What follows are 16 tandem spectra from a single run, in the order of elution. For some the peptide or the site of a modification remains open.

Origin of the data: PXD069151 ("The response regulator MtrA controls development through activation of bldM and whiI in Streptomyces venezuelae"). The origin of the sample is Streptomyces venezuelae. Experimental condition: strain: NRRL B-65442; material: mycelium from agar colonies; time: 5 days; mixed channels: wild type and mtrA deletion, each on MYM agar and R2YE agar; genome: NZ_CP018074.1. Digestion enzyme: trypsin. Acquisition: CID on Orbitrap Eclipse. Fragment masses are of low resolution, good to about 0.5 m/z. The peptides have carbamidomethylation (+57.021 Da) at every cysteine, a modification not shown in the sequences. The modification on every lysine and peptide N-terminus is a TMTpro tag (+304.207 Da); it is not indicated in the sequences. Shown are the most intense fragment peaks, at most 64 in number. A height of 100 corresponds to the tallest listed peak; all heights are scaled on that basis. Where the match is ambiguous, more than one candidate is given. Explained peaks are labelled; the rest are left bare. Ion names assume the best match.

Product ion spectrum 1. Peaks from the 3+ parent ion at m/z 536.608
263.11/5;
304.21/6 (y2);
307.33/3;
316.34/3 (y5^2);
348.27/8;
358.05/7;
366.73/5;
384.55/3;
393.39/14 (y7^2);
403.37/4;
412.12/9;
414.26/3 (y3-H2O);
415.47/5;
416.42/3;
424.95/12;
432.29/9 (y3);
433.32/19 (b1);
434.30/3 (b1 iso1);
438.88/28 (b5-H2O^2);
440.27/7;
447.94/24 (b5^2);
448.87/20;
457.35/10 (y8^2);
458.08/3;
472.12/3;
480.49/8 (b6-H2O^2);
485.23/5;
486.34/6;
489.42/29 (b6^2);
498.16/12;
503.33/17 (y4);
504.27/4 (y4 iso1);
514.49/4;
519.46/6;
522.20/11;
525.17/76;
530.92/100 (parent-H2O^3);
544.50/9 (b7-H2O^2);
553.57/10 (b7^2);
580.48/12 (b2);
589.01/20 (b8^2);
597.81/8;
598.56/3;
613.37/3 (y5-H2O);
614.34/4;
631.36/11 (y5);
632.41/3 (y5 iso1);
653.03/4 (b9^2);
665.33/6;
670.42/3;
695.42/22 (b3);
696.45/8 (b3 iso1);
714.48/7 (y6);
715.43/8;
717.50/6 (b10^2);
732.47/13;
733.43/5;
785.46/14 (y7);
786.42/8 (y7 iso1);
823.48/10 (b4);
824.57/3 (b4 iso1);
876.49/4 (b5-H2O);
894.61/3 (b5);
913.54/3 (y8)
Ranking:
- QFDQAT(-18.01)QAQER (0.70)
- another sequence or form (0.30)

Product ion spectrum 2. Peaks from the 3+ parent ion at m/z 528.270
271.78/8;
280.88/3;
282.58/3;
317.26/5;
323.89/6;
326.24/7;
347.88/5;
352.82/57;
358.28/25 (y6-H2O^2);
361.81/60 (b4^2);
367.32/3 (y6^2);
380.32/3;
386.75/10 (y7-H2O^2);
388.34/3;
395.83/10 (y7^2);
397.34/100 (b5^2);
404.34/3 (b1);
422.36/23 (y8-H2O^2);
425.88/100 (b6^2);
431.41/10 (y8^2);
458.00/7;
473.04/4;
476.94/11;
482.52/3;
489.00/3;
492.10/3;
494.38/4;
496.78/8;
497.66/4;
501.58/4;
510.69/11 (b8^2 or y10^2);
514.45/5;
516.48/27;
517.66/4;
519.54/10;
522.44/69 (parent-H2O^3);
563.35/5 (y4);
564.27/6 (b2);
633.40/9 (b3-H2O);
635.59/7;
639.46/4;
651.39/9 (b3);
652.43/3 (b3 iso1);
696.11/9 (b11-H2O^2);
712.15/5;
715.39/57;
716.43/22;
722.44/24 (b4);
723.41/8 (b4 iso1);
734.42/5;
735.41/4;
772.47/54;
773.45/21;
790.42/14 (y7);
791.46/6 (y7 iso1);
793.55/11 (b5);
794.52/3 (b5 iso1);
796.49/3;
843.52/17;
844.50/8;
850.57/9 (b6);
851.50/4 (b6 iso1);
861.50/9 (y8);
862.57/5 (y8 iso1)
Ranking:
- VCSAAGST(-18.01)PYQR (0.55)
- VCSAAGS(-18.01)TPYQR (0.30)

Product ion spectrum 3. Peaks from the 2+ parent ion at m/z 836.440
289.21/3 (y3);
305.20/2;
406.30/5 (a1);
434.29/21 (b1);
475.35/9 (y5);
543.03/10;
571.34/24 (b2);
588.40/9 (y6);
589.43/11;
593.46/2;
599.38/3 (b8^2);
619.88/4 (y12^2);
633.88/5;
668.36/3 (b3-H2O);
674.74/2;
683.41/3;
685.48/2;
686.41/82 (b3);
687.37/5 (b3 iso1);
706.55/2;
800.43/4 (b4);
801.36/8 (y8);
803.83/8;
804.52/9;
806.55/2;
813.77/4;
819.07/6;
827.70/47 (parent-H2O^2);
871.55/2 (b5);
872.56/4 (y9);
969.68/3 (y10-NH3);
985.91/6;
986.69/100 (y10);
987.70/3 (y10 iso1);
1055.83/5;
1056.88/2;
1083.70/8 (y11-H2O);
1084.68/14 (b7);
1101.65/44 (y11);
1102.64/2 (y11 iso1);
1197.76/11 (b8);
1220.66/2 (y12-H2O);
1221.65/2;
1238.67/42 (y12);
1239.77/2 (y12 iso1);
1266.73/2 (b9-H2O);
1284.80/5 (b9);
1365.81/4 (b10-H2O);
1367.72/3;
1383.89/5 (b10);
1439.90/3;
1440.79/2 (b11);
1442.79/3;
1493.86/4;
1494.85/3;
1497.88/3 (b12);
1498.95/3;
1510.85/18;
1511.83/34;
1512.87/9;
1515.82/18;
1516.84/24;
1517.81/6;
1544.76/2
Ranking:
- EHN(+0.98)NANVISVGGR (0.98)

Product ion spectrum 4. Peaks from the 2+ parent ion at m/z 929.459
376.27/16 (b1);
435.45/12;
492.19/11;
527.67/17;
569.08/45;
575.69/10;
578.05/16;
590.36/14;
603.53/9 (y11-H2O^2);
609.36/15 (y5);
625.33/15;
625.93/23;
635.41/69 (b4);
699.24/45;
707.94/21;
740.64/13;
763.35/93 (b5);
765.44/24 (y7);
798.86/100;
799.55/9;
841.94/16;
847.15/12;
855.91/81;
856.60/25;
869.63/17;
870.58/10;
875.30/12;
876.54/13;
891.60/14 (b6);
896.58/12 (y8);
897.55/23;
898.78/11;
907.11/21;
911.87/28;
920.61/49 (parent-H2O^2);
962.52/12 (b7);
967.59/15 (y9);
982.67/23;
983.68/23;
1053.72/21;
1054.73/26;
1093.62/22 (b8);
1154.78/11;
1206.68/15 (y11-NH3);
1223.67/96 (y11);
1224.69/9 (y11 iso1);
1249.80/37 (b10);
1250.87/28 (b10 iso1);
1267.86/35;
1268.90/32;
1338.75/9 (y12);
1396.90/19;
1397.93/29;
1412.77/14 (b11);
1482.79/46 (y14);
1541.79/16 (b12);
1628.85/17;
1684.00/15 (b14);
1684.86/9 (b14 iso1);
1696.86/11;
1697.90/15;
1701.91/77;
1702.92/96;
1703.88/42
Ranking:
- AGSDQQAMGVYEAAR (0.99)

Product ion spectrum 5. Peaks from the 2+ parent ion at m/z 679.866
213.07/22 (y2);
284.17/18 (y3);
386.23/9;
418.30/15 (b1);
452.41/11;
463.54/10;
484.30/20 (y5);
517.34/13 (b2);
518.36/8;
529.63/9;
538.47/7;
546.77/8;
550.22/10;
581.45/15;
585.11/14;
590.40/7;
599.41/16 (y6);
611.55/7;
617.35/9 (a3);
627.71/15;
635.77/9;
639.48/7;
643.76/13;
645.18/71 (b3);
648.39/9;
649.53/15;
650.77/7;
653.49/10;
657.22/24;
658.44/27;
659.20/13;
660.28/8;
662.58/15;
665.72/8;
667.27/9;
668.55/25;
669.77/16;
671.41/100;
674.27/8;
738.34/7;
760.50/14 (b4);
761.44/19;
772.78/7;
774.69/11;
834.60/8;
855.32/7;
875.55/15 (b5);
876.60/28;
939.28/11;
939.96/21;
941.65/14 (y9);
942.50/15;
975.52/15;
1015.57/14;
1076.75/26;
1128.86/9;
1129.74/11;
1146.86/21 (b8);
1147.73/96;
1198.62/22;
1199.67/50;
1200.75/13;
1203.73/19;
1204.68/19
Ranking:
- LVQDDVTAHG (0.99)

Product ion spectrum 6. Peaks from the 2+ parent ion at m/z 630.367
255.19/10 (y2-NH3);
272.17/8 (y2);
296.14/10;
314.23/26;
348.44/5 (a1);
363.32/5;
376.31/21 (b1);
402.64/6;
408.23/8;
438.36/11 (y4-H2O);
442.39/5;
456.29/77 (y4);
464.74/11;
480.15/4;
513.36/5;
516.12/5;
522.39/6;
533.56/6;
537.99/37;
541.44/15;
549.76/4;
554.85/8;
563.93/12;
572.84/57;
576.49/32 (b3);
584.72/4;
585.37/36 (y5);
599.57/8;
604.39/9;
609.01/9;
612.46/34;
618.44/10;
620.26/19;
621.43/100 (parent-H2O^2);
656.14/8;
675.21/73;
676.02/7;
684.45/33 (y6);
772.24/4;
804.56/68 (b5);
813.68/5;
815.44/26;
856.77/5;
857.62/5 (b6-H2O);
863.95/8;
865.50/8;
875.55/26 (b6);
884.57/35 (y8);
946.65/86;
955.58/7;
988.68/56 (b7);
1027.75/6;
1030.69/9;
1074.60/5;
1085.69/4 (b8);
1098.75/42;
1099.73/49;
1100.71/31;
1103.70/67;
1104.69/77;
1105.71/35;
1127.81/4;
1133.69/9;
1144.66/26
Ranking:
- AAEVEAIPR (0.99)

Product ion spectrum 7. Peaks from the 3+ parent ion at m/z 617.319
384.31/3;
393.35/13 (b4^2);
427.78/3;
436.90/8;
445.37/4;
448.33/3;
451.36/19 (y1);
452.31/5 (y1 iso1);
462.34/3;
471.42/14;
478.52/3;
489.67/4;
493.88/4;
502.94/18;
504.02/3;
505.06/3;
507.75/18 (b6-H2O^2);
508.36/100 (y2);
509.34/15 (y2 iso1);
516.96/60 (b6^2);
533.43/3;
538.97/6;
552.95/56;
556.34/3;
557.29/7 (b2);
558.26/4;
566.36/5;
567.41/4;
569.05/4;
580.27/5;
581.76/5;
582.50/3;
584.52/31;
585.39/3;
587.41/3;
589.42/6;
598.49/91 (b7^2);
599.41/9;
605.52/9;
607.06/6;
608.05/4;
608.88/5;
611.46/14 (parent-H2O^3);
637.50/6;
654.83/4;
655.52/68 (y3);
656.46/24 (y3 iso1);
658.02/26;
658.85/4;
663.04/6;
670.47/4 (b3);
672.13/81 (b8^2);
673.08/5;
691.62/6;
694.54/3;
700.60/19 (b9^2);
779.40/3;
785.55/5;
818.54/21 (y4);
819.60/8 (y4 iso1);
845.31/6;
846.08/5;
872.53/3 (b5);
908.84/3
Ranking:
- N(+0.98)HLDSCYFGK (0.70)
- N(+0.98)HIDSCYFGK (0.30)

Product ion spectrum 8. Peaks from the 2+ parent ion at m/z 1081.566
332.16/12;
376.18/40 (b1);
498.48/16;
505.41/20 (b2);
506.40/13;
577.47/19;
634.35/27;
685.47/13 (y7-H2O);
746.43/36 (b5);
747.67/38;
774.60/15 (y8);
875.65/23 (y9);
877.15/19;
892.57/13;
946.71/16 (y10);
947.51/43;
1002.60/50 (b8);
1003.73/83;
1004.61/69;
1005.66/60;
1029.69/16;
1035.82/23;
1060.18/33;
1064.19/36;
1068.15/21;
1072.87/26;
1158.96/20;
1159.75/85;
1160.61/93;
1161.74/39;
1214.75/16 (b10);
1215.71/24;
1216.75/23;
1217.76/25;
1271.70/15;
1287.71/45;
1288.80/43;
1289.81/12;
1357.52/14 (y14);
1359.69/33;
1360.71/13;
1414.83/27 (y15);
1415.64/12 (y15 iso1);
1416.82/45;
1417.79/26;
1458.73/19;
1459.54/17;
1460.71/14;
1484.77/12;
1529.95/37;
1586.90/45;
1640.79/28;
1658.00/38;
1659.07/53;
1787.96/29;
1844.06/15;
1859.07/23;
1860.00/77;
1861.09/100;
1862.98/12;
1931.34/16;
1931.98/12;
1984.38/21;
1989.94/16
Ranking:
- AEAGLGAQPDATATALDGAR selected as M+2 (0.80)
- another sequence or form (0.20)

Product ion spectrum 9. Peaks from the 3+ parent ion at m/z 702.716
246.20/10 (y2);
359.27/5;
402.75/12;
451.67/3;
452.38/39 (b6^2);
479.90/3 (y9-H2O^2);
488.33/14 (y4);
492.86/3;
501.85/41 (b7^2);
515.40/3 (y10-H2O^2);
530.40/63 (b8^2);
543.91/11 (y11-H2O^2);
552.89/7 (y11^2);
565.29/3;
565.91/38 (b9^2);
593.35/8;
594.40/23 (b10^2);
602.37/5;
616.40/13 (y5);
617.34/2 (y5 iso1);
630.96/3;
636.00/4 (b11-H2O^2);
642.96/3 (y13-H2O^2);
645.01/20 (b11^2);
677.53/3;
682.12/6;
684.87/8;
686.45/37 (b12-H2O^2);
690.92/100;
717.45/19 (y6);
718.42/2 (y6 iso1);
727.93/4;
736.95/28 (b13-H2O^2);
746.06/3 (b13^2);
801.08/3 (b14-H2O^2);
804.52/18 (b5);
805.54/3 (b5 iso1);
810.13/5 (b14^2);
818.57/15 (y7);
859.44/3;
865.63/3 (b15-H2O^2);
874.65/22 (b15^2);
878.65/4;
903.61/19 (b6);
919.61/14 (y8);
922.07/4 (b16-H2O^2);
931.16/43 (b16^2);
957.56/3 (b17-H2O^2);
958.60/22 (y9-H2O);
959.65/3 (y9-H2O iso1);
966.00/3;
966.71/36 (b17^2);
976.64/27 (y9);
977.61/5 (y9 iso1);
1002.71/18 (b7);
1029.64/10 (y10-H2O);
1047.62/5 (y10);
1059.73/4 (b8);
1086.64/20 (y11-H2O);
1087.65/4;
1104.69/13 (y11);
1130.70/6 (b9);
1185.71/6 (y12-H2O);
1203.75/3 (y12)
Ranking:
- EGEAIVVGAGTTTQELAR (0.99)

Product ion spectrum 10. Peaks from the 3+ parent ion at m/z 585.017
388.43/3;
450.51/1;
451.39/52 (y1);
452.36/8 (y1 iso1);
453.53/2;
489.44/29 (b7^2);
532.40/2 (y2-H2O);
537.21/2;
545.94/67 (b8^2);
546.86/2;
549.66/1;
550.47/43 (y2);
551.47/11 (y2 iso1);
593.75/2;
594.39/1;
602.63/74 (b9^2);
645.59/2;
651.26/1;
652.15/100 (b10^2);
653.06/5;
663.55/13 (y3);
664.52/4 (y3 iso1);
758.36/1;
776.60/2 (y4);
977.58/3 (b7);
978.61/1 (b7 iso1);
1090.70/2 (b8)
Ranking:
- EEGTANALLVK (0.90)

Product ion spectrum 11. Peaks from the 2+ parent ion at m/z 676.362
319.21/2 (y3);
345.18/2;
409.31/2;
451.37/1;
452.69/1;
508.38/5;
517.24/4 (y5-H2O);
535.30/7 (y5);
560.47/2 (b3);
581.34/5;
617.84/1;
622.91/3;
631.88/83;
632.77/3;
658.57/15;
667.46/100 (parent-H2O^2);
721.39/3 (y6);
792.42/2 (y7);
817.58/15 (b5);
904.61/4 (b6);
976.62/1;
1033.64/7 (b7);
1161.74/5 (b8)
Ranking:
- AALAWSEQTA (0.99)

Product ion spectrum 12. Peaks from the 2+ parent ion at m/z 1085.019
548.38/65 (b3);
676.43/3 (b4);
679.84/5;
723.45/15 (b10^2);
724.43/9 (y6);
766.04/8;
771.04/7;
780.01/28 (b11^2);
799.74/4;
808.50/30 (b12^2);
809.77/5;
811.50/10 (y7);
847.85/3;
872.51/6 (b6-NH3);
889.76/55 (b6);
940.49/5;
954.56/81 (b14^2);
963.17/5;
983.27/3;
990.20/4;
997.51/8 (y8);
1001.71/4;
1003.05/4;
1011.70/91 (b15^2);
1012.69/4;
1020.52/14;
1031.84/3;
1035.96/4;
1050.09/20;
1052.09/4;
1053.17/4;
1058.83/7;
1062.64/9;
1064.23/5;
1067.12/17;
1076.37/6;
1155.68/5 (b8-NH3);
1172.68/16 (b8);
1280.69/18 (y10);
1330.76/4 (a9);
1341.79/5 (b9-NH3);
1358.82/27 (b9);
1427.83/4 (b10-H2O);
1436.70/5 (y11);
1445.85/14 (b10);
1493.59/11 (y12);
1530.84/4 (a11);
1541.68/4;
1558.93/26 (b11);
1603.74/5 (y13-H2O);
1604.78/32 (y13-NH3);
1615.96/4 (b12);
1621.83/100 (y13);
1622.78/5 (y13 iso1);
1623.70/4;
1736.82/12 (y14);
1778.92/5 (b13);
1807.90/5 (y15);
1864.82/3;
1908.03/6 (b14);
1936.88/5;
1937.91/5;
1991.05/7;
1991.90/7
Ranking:
- GADQGRPWWSIGYENE (0.99)

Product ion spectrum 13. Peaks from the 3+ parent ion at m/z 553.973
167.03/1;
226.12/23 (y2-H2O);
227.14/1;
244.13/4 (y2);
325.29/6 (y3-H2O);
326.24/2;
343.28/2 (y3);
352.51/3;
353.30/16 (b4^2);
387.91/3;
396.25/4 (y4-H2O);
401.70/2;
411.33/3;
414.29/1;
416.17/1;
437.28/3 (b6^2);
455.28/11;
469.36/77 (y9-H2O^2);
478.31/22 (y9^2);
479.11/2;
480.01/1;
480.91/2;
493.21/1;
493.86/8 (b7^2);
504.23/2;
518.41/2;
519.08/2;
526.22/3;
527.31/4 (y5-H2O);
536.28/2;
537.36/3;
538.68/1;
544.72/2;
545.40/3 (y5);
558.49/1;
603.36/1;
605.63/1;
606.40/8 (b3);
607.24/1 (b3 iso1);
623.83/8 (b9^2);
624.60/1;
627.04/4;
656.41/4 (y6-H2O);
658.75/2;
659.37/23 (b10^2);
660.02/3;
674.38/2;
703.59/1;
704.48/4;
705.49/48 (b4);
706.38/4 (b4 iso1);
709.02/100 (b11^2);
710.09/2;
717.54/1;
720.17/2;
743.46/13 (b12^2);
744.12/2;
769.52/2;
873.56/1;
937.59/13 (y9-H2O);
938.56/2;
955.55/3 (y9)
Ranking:
- SDVVPAIEMAVS(-18.01)R (0.90)

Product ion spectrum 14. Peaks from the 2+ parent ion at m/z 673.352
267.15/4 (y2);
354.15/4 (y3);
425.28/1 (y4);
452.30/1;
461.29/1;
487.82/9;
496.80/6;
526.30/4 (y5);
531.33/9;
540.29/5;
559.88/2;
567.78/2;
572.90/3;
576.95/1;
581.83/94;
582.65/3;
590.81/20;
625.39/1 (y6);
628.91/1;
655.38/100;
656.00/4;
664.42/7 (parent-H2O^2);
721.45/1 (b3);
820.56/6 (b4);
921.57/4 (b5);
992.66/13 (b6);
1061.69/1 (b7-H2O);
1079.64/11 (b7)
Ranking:
- TWEVTASTF (0.90)

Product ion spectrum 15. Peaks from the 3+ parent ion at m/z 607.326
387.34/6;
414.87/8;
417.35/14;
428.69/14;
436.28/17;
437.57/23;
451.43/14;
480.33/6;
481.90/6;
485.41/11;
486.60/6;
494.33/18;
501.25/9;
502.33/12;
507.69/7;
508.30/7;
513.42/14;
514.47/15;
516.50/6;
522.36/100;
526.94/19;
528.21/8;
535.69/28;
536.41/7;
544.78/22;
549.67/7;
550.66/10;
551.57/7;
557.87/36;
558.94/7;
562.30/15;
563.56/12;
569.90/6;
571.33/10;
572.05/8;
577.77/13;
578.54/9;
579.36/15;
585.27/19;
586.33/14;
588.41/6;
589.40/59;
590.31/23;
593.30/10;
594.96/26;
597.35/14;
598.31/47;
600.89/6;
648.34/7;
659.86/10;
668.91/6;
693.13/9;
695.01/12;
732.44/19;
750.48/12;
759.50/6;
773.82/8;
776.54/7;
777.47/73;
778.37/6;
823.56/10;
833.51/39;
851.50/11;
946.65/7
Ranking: not identified

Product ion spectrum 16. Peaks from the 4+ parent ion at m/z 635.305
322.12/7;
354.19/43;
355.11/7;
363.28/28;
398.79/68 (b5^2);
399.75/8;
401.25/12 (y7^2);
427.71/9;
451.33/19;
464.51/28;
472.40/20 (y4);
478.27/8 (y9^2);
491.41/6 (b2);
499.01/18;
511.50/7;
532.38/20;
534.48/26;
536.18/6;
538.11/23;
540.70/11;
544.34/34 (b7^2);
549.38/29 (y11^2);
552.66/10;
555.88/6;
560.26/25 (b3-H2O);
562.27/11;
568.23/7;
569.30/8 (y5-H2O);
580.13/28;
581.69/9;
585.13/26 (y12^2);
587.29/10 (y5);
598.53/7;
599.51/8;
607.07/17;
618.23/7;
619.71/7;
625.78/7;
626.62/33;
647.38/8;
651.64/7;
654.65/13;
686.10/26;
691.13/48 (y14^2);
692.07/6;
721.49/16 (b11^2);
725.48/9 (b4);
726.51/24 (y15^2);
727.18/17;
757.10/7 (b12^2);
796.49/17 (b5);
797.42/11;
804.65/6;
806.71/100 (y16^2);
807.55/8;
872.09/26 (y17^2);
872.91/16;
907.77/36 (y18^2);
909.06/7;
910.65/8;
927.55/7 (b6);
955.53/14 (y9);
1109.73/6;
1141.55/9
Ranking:
- DASM(+15.99)AMCALVAAAD(-18.01)GTIDPAER (0.55)
- DASM(+15.99)AMCALVAAADGT(-18.01)IDPAER (0.20)
- DASM(+15.99)AMCALVAAADGTID(-18.01)PAER (0.10)
- another sequence or form (0.15)